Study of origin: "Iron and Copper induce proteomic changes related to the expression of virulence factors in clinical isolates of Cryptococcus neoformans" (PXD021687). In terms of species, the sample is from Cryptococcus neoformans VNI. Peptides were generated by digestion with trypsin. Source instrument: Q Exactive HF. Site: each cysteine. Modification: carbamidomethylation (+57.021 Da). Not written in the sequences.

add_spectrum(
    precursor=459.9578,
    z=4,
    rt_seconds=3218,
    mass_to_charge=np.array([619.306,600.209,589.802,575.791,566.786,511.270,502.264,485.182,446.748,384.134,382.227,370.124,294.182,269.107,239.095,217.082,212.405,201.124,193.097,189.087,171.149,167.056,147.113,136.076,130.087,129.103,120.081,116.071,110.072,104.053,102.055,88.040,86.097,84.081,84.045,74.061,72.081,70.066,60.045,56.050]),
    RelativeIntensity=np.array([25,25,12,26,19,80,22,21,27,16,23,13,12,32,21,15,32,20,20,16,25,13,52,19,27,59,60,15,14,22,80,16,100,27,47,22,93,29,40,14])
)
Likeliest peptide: MHDTDSEEEIREAFK
Assignment confidence: very high, 99%
PTMs: none
Elemental formula: C76H117N21O30S
Calculated mass: 1835.7996 Da
Error: +1.4 ppm
Intensity explained: 74%
Cleavages seen: 10 of 14
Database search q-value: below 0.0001
Order taken from the database: M1-H2, I10-A13
Fragment matches:
imm S 60.045
y1^2 74.061
imm E-H2O 84.045
imm K-NH3 84.081
imm L/I 86.097
imm D 88.040
imm E 102.055
imm M 104.053
imm H 110.072
imm F 120.081
y1-H2O 129.103
y1-NH3 130.087
y1 147.113
int DT-CO 189.087
int DT 217.082
b2 269.107
y2 294.182
y6^2 382.227
b3 384.134
y7^2 446.748
b4 485.182
y8-H2O^2 502.264
y8^2 511.270
y9-H2O^2 566.786
y9^2 575.791
b5 600.209
y10^2 619.306